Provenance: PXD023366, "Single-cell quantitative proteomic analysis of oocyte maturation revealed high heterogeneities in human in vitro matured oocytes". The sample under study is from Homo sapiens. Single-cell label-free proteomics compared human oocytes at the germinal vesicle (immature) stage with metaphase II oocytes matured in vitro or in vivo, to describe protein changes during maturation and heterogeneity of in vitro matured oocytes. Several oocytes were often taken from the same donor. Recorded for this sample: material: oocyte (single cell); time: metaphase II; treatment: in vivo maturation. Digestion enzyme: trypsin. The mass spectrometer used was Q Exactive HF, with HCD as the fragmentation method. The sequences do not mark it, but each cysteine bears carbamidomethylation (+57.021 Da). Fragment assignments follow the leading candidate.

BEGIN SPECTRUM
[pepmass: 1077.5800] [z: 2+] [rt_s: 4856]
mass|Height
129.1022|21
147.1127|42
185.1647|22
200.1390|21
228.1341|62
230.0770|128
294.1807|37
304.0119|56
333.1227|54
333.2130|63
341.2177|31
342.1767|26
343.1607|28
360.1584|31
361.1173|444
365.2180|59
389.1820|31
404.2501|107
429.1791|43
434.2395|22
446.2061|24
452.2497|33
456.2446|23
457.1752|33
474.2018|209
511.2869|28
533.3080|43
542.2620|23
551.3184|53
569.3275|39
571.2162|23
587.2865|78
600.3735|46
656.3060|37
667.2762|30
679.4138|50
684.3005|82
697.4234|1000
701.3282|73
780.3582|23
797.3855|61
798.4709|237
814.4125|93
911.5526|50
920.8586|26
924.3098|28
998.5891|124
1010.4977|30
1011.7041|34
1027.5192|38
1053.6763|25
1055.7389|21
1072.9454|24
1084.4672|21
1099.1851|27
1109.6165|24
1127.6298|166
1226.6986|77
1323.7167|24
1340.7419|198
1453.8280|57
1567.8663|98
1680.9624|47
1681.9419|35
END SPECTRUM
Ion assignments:
147.11 y1
333.21 y3
404.25 y4
600.37 y6
697.42 y7
798.47 y8
911.55 y9
998.59 y10
1127.63 y11
1226.70 y12
1340.74 y13
1453.83 y14
1567.87 y15
1680.96 y16
230.08 b2
361.12 b3
474.20 b4
587.29 b5
701.33 b6
814.41 b7
1027.52 b9
129.10 y1-18
679.41 y7-18
1109.62 y11-18
1323.72 y13-17
457.18 b4-17
684.30 b6-17
797.39 b7-17
1010.50 b9-17
333.12 a3
446.21 a4
200.14 internal LN-28
228.13 internal LN
294.18 internal PPV
341.22 internal LLN
342.18 internal NIN
343.16 internal NVE
360.16 internal DML
365.22 internal PPVA
452.25 internal PPVAS
456.24 internal INVE
551.32 internal PPVASV
Putative IDs:
#1 NDMLLNINVESLTPPVASVK	almost certain
Mods: none | Molecular formula: C94H160N24O31S | Theoretical neutral mass: 2153.1402 Da | Precursor error: +2.4 ppm | Bonds covered: 16 of 19 | Species: Homo sapiens | Order not fixed by the main ion series: N1-D2, P15-V16, S18-V19